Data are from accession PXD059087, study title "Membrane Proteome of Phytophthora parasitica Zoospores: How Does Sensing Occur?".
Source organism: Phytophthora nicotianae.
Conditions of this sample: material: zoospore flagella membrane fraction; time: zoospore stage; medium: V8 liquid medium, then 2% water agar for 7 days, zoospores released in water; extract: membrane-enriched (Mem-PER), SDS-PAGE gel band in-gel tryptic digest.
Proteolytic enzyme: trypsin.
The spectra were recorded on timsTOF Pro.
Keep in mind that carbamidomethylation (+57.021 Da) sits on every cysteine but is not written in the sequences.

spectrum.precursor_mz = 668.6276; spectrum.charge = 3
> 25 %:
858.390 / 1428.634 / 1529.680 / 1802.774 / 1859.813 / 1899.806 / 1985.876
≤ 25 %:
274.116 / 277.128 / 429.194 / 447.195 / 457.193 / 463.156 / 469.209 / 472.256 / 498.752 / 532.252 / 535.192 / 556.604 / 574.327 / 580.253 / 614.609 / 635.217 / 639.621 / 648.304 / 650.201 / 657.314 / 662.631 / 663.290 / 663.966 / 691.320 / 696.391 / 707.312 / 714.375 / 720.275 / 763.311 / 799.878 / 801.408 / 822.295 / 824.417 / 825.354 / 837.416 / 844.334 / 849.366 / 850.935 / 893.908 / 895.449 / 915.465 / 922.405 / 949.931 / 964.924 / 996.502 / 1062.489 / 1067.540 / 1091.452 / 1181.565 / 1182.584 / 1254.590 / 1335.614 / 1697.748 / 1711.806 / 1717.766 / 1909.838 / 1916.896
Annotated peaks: 498.752 (y8^2+), 639.621 (y17^3+), 648.304 (y11-H2O^2+), 657.314 (y11^2+), 662.631 (prec-H2O^3+), 822.295 (b8), 824.417 (y6), 849.366 (y14-H2O^2+), 858.390 (y14^2+), 895.449 (y7), 949.931 (y17-H2O^2+), 996.502 (y8), 1067.540 (y9), 1182.584 (y10), 1428.634 (y12), 1529.680 (y13), 1697.748 (y14-H2O), 1802.774 (y15), 1859.813 (y16), 1899.806 (y17-NH3)
Candidates:
1) SGGSWTDMDATAEEQYKK [high, 99%]
PTMs: none
Molecular formula: C84H126N22O33S
Share of listed intensity explained: 53%
Observed mass: 2002.861 Da